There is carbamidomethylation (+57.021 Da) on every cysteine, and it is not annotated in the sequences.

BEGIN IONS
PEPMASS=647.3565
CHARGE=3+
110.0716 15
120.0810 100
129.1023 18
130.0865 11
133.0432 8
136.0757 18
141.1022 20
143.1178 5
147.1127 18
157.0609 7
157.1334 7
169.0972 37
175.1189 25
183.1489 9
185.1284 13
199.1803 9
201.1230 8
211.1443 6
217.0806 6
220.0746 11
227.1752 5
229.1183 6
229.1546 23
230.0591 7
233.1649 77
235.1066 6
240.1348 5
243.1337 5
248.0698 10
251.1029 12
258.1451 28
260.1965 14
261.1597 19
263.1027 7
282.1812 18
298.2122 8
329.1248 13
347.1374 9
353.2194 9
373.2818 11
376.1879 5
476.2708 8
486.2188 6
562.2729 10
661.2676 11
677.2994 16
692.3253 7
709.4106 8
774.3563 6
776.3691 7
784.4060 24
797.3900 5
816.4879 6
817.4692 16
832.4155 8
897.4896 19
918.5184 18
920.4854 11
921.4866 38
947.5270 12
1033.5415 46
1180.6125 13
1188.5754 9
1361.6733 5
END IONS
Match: PALALLSDYVLHSSANLR
Reliability: likely
Annotated peaks: 110.0716 immonium H; 136.0757 immonium Y; 141.1022 a2; 169.0972 b2; 175.1189 y1; 282.1812 b3; 353.2194 b4; 784.4060 y7; 897.4896 y8; 1361.6733 y12

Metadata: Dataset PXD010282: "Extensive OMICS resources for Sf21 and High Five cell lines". The study covers Spodoptera frugiperda and Trichoplusia ni. Conditions of this sample: strain: Sf21; material: cells; extract: tryptic peptides, high pH reversed-phase prefractionated; method: MaxQuant Andromeda peak list, HCD FTMS. The proteins underwent trypsin digestion. Note that fragments of known charge are reported as if singly charged.